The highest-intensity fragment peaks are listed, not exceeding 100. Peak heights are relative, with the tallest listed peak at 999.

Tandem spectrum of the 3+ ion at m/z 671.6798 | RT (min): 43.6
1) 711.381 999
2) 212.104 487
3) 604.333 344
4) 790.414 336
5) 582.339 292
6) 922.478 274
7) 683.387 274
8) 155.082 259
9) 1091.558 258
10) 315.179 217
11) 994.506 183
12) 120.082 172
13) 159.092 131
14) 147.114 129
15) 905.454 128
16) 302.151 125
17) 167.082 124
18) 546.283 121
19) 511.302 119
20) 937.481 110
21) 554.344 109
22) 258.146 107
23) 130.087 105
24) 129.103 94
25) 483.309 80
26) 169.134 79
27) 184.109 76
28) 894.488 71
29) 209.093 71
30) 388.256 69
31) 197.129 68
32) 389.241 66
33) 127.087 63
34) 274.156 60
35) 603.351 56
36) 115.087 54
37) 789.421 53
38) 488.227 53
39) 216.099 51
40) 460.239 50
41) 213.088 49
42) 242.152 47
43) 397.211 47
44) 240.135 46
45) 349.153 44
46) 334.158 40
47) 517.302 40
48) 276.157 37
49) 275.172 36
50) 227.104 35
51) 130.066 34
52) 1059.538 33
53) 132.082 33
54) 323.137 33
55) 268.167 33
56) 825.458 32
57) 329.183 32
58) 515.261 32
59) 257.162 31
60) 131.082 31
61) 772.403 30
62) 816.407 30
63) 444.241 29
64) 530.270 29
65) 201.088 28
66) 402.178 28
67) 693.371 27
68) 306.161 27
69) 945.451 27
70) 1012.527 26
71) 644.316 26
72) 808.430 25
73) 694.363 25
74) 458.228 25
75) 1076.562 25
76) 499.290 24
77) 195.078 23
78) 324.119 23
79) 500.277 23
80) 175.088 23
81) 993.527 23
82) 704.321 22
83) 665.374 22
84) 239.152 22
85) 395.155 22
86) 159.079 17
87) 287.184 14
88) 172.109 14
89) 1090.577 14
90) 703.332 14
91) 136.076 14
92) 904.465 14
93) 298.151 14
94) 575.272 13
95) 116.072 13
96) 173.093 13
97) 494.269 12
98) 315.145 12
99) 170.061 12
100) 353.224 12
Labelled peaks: {"147.114": "y1", "275.172": "y2", "388.256": "y3", "517.302": "y4", "604.333": "y5", "790.414": "y6", "937.481": "y7", "994.506": "y8", "1091.558": "y9", "546.283": "y9²⁺", "159.079": "b2", "315.179": "b3", "511.302": "b5", "582.339": "b6", "711.381": "b7", "808.430": "b8", "922.478": "b9", "1076.562": "b11", "129.103": "y1-H2O", "130.087": "y1-NH3", "257.162": "y2-H2O", "258.146": "y2-NH3", "499.290": "y4-H2O", "500.277": "y4-NH3", "772.403": "y6-H2O", "460.239": "y7-H2O²⁺", "298.151": "b3-NH3", "693.371": "b7-H2O", "904.465": "b9-H2O", "905.454": "b9-NH3", "530.270": "b11-NH3²⁺", "131.082": "a2", "287.184": "a3", "483.309": "a5", "554.344": "a6", "683.387": "a7", "894.488": "a9", "127.087": "PG-CO internal", "155.082": "PG internal", "169.134": "PV-CO internal", "173.093": "AE-CO internal", "184.109": "PN-CO internal", "197.129": "PV internal", "201.088": "AE internal", "209.093": "EP-H2O internal", "212.104": "PN internal", "227.104": "EP internal", "242.152": "LQ internal", "268.167": "PVA internal", "302.151": "PGF internal", "306.161": "FW-CO internal", "334.158": "FW internal", "397.211": "PVAE internal", "458.228": "SQ(+0.98)LQ internal", "120.082": "imm. F", "159.092": "imm. W"}
Leading candidate: SARPVAEPNPGFWSQ(+0.98)LQK (low); SARPVAEPNPGFWSQLQ(+0.98)K (very low)
Positional isomers that this scan does not fully resolve.
Taxon: Homo sapiens
Measured neutral mass: 2012.018 Da

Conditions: Sample: Homo sapiens. Digestion was done with trypsin. The peptide ions were fragmented by HCD.